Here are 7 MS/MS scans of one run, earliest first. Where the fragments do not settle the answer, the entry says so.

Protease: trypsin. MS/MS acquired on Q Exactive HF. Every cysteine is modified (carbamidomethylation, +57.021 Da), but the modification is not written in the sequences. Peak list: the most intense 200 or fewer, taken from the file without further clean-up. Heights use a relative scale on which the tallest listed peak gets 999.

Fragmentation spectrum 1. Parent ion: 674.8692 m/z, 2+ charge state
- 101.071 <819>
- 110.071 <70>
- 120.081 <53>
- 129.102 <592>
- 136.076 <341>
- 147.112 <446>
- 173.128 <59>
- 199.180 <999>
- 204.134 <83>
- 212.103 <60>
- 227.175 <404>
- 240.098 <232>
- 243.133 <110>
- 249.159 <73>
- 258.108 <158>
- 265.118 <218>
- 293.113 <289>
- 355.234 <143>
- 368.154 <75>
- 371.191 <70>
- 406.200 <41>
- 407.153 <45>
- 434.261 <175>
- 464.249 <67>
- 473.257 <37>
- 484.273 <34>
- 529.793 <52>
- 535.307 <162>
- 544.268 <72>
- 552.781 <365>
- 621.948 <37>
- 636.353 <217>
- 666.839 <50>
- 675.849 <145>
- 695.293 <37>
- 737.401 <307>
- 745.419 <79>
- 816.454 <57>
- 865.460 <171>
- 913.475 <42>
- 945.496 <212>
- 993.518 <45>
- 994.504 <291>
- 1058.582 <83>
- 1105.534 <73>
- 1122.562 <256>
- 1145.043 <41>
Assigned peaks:
Imm-Q 101.071
y(1)-H2O 129.102
y(1) 147.112
a(2) 199.180
b(2) 227.175
QQ[Deamidated] internal 258.108
b(3) 355.234
LQQ[Deamidated] internal 371.191
y(4) 434.261
b(4) 484.273
y(5) 535.307
y(10)-H2O 2+ 552.781
y(6) 636.353
y(7) 737.401
y(8) 865.460
y(9) 994.504
y(10)-NH3 1105.534
y(10) 1122.562
Rank 1: LLQQ[Deamidated]QTTTTSVK
P(correct): 98%
Monoisotopic mass: 1347.7246 Da | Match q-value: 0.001 | Taxon: Bos taurus | Residues whose order the peaks leave open: T9-V11

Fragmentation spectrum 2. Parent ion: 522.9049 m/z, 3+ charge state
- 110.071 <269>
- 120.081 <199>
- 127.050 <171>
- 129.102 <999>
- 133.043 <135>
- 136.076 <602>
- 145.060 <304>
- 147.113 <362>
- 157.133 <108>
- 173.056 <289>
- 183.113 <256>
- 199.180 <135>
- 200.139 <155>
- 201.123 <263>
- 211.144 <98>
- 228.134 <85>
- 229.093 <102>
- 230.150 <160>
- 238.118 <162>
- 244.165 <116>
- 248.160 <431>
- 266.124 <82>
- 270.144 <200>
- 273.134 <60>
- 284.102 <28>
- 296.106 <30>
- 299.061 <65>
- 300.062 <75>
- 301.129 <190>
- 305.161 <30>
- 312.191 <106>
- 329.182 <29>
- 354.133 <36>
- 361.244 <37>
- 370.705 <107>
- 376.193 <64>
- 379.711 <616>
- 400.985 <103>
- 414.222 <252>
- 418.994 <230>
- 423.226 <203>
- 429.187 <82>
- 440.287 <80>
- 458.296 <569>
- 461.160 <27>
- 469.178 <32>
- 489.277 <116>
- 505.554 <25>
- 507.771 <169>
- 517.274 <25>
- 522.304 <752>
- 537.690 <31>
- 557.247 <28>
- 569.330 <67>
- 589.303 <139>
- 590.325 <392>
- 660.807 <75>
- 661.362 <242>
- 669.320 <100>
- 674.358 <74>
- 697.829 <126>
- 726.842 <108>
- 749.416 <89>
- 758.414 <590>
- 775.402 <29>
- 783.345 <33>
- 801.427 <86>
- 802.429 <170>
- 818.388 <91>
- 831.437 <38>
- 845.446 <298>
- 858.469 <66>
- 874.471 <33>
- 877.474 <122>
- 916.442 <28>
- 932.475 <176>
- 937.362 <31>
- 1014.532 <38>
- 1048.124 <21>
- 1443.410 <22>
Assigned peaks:
Imm-H 110.071
y(1)-H2O 129.102
Imm-C(cam) 133.043
Imm-Y 136.076
a(2) 145.060
y(1) 147.113
b(2) 173.056
y(2)-H2O 230.150
y(2) 248.160
PLT internal 312.191
y(3) 361.244
YHQ internal 429.187
y(4)-H2O 440.287
y(4) 458.296
CYH internal 461.160
y(8) 2+ 507.771
HQYQ internal 557.247
y(5)-NH3 569.330
y(9) 2+ 589.303
y(10)-NH3 2+ 660.807
y(10) 2+ 669.320
y(11) 2+ 697.829
y(6) 749.416
y(7) 877.474
y(8) 1014.532
Rank 1: DGGCYHQYQPLTK
P(correct): 99%
Monoisotopic mass: 1565.6933 Da | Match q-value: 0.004 | Residues whose order the peaks leave open: D1-G2, Y8-Q9

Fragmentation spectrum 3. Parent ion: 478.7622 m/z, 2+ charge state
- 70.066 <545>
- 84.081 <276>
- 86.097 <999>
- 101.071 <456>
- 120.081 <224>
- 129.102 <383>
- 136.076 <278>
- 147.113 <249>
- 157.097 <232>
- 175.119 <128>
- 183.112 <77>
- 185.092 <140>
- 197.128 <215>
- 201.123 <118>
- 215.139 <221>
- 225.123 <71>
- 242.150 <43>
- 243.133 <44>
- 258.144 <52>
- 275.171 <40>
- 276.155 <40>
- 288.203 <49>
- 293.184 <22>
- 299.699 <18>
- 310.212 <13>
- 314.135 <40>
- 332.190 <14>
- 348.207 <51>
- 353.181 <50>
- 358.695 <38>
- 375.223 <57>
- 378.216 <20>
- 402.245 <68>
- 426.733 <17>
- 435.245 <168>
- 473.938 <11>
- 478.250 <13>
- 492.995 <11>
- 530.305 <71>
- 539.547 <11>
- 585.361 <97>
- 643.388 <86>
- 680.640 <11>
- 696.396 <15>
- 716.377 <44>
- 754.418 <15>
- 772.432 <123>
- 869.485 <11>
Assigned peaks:
Imm-P 70.066
Imm-L/I 86.097
Imm-Q 101.071
a(2) 157.097
y(1) 175.119
b(2) 185.092
Q[Deamidated]L-CO internal 215.139
LQ internal 242.150
Q[Deamidated]L internal 243.133
y(2) 288.203
b(3) 314.135
y(3) 402.245
y(7)-NH3 2+ 426.733
y(7) 2+ 435.245
y(4) 530.305
y(5) 643.388
y(6) 772.432
y(7) 869.485
Rank 1: SPQ[Deamidated]LQNLR
P(correct): 99%
Monoisotopic mass: 955.5087 Da | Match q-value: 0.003 | Residues whose order the peaks leave open: none

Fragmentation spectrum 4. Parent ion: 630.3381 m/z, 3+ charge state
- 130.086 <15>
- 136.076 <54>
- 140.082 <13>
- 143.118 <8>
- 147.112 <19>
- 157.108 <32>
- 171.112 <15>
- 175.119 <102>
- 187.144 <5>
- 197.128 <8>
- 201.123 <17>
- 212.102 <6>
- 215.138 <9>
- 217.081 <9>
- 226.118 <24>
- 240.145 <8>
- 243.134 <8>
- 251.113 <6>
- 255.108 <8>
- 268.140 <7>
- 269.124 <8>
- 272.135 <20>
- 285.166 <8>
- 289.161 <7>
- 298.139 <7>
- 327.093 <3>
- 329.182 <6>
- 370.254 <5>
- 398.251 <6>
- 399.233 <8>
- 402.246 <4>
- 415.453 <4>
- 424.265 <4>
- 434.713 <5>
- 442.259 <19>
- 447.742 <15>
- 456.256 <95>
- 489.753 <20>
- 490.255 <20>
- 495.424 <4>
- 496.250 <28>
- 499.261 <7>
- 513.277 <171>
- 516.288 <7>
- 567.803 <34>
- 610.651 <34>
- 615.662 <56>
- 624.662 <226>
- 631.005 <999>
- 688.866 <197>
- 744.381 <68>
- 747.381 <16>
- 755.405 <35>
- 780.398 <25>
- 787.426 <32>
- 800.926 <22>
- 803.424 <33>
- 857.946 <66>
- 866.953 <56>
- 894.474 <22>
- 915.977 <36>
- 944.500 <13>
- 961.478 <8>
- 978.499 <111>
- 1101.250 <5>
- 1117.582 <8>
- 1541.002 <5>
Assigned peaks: no ion series assigned
Rank 1: no confident match

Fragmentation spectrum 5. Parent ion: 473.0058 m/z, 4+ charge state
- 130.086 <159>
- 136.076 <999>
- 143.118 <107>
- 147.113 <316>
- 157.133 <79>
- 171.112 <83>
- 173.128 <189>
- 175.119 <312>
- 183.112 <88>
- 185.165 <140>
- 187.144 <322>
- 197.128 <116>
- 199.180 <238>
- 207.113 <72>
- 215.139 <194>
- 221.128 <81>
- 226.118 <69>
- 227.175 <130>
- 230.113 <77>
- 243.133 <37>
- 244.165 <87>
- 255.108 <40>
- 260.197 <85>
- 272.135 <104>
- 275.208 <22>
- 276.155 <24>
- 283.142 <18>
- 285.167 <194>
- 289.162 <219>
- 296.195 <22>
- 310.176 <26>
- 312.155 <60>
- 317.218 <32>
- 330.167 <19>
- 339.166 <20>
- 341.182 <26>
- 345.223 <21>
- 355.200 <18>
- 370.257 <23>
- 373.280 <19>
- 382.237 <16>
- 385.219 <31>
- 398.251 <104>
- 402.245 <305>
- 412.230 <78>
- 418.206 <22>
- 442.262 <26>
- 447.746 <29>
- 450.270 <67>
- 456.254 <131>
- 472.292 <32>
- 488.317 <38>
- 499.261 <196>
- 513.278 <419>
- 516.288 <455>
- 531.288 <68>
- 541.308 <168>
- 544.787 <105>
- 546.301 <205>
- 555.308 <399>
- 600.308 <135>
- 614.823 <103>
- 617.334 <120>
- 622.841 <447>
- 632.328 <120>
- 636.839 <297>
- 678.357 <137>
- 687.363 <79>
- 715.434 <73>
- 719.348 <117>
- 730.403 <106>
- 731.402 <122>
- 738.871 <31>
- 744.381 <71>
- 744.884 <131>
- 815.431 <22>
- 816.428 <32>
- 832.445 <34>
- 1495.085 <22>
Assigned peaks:
Imm-Y 136.076
y(1) 175.119
IE-CO internal 215.139
IE internal 243.133
y(2)-NH3 272.135
b(2) 285.167
y(2) 289.162
a(3) 370.257
y(3)-NH3 385.219
b(3) 398.251
y(3) 402.245
b(7)-NH3 2+ 447.746
b(7) 2+ 456.254
y(4)-NH3 499.261
b(4) 513.278
y(4) 516.288
b(9)-H2O 2+ 546.301
b(9) 2+ 555.308
y(5)-NH3 600.308
y(5) 617.334
y(10) 2+ 632.328
b(10) 2+ 636.839
b(11)-H2O 2+ 678.357
b(11) 2+ 687.363
b(12) 2+ 744.381
Rank 1: R[Methyl]NLDIERPTYTNLNR
P(correct): 85%
Monoisotopic mass: 1887.9915 Da | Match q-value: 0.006 | Residues whose order the peaks leave open: R1-N2, E6-R7, P8-T9

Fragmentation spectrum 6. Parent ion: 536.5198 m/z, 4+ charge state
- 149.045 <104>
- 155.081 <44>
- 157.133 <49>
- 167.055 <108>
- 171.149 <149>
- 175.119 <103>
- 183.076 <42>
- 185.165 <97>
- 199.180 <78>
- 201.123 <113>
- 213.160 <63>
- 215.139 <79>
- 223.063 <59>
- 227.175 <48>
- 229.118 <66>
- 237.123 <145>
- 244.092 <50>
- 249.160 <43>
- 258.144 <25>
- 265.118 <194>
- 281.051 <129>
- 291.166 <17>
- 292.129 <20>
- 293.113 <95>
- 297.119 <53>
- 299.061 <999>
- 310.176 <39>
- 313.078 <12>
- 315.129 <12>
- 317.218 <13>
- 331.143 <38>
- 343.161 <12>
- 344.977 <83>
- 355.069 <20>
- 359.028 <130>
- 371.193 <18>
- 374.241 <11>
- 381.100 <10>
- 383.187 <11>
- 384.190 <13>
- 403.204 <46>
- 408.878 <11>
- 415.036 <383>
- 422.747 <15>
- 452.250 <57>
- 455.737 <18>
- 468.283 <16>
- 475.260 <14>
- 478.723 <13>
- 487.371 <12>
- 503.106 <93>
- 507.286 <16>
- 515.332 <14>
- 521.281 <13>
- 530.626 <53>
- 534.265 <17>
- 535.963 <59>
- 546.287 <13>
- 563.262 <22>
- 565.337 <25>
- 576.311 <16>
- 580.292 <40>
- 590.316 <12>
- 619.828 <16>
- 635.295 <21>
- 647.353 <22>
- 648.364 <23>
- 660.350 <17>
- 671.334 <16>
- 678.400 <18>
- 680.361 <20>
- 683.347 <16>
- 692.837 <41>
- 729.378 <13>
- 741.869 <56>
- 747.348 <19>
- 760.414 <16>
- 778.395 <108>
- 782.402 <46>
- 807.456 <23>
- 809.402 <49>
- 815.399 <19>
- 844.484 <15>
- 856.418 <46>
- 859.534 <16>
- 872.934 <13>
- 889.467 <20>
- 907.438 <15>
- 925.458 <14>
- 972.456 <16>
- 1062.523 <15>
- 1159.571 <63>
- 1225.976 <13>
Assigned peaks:
a(2) 171.149
y(3) 291.166
b(3)-H2O 310.176
y(10) 2+ 580.292
y(13) 2+ 741.869
y(14) 2+ 815.399
y(8)-H2O 907.438
y(8) 925.458
y(17) 2+ 972.456
y(9) 1062.523
y(10) 1159.571
Rank 1: VVEANFVSHPHQEYTLGSK isolated at M+1
P(correct): 70%
Other possibilities: VVEAN[Deamidated]FVSHPHQEYTLGSK [10%]
Either deamidation, or the instrument picked a heavier isotope.

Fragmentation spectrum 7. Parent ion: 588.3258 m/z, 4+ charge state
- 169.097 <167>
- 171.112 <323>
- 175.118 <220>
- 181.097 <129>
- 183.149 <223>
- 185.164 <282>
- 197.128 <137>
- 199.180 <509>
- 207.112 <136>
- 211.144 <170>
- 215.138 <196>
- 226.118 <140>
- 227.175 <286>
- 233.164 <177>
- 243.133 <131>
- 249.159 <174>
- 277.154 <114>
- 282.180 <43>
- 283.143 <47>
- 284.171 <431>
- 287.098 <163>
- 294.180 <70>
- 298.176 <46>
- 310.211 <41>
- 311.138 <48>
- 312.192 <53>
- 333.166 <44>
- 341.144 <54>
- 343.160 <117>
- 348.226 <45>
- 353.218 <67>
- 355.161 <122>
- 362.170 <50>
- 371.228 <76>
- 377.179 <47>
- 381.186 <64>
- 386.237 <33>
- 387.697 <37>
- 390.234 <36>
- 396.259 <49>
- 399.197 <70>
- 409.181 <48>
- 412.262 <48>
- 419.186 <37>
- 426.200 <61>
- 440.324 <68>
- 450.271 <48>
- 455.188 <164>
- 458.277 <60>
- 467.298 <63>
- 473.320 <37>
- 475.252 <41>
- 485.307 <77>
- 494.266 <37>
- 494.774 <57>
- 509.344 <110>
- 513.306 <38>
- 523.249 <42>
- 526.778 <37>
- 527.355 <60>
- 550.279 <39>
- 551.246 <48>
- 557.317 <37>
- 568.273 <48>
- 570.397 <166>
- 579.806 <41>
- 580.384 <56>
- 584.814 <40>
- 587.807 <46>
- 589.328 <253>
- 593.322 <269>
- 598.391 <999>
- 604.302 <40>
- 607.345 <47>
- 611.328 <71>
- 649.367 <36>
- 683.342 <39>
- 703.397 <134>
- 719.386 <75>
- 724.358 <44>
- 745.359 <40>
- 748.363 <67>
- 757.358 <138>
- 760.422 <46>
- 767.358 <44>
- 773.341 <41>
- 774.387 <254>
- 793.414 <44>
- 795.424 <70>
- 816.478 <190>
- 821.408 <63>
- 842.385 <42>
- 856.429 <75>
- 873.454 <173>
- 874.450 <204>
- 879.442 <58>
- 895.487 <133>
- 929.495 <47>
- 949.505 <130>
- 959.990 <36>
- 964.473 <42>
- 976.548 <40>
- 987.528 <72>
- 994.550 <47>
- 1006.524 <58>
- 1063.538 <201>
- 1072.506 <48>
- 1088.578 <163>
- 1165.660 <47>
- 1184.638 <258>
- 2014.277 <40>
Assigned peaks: no ion series assigned
Rank 1: none found